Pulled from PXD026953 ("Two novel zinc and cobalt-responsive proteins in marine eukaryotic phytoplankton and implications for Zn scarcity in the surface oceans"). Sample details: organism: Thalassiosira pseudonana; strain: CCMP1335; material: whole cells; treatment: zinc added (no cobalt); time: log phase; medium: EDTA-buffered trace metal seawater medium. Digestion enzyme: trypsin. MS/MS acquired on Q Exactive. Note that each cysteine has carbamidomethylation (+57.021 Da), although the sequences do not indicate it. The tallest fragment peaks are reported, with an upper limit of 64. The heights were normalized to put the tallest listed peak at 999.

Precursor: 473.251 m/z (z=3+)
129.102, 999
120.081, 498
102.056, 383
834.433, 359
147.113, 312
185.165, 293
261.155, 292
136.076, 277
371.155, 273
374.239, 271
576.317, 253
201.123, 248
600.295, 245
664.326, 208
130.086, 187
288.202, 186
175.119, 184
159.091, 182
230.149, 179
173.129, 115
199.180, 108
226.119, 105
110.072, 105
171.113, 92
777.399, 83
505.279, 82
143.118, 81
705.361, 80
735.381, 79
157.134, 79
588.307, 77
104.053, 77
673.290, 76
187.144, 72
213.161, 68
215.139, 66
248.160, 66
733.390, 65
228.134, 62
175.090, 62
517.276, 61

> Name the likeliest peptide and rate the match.
#1 TKPSADLEAMINK (0.99)

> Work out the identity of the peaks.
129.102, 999 [y1-H2O]
120.081, 498 [n/a]
102.056, 383 [E immonium]
834.433, 359 [n/a]
147.113, 312 [y1]
185.165, 293 [n/a]
261.155, 292 [y2]
136.076, 277 [n/a]
371.155, 273 [int(PSAD)]
374.239, 271 [y3]
576.317, 253 [y5]
201.123, 248 [n/a]
600.295, 245 [b6]
664.326, 208 [n/a]
130.086, 187 [y1-NH3]
288.202, 186 [n/a]
175.119, 184 [n/a]
159.091, 182 [n/a]
230.149, 179 [b2]
173.129, 115 [n/a]
199.180, 108 [n/a]
226.119, 105 [n/a]
110.072, 105 [n/a]
171.113, 92 [n/a]
777.399, 83 [n/a]
505.279, 82 [y4]
143.118, 81 [n/a]
705.361, 80 [y6]
735.381, 79 [n/a]
157.134, 79 [n/a]
588.307, 77 [n/a]
104.053, 77 [M immonium]
673.290, 76 [n/a]
187.144, 72 [n/a]
213.161, 68 [n/a]
215.139, 66 [n/a]
248.160, 66 [n/a]
733.390, 65 [n/a]
228.134, 62 [n/a]
175.090, 62 [n/a]
517.276, 61 [n/a]

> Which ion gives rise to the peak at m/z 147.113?
Peak at m/z 147.113, assigned y1: the last residue (K), charge 1+.

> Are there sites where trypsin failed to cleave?
No missed sites.